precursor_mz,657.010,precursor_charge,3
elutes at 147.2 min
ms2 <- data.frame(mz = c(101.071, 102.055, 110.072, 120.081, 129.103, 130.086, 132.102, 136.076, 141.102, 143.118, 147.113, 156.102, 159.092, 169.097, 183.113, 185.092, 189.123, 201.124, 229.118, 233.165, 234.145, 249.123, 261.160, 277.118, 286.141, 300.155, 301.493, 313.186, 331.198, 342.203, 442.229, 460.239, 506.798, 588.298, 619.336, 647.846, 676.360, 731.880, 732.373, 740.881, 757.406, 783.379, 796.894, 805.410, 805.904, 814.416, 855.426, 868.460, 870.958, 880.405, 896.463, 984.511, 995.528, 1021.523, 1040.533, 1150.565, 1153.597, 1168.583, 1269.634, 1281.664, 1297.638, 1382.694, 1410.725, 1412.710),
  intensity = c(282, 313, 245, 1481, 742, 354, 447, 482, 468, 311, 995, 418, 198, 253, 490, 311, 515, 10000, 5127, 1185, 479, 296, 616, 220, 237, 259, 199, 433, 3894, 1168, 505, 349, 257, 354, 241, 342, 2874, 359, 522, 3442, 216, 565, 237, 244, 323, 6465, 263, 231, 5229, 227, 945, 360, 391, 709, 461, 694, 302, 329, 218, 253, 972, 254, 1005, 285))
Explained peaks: y1 +K (147.113) | y2 +S (234.145) | y3 +P (331.198) | y4 +E (460.239) | y5 +Q (588.298) | y8 +PWI (984.511) | y10++ +PR (619.336) | y11++ +G (647.846) | y12++ +G (676.360) | y13++ +E (740.881) | y14++ +F (814.416) | y15++ +L (870.958) | b2 +DI (229.118) | b3 +L (342.203) | y1-H2O (129.103) | y1-NH3 (130.086) | y3-H2O (313.186) | y4-H2O (442.229) | y5-NH3++ (286.141) | y13-H2O++ (731.880) | y13-NH3++ (732.373) | y14-H2O++ (805.410) | y14-NH3++ (805.904) | a2 (201.124) | int(PS) (185.092) | int(LF-CO) (233.165) | int(FE-CO) (249.123) | int(LF) (261.160) | int(FE) (277.118) | immonium Q (101.071) | immonium E (102.055) | immonium F (120.081) | immonium W (159.092)
Candidate: DILFEGGPRPWIQEPSK
ID confidence: very strong
Mods: none
Formula: C91H137N23O26
Calculated monoisotopic mass: 1968.0105 Da
Stretches of unproven order: D1-I2, P8-R9, P10-I12

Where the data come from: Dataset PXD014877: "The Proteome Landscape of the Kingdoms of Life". Sample conditions: organism: Gallus gallus; fraction: high-pH fraction 7. Proteolysis was carried out with trypsin. Instrument: Q Exactive, HCD.